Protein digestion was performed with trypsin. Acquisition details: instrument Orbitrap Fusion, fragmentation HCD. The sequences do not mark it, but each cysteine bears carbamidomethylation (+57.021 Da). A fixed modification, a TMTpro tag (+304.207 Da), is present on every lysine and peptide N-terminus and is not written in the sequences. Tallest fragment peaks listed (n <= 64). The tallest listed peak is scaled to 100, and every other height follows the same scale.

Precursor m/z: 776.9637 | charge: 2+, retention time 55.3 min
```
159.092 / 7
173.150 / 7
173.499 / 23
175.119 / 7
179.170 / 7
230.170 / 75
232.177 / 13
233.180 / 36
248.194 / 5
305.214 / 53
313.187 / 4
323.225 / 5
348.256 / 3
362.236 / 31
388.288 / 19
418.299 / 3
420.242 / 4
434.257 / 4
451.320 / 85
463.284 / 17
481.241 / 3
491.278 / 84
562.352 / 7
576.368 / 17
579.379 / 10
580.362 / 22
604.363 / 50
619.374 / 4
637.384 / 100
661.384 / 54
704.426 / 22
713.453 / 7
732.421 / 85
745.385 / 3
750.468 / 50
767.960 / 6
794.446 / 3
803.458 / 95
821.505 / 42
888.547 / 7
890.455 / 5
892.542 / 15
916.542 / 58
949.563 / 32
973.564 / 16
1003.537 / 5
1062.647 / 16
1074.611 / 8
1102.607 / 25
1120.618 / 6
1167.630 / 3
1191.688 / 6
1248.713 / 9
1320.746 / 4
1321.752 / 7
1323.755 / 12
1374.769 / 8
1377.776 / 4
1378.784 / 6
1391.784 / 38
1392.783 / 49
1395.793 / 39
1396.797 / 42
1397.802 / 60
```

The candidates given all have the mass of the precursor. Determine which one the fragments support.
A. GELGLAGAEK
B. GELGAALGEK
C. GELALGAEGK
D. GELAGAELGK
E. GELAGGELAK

B
Totals of matched b and y ions: 12 for A, 18 for B, 10 for C, 12 for D and 10 for E.

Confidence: confident
Fragment assignments:
  305.214 tag ion
  313.187 internal LGAA
  362.236 b1
  451.320 y1
  463.284 a2
  491.278 b2
  562.352 y2-H2O
  576.368 a3
  580.362 y2
  604.363 b3
  619.374 y3-H2O
  637.384 y3
  661.384 b4
  704.426 a5
  732.421 b5
  750.468 y4
  767.960 precursor-H2O(2+)
  803.458 b6
  821.505 y5
  888.547 a7
  892.542 y6
  916.542 b7
  949.563 y7
  973.564 b8
  1062.647 y8
  1074.611 a9
  1102.607 b9
  1191.688 y9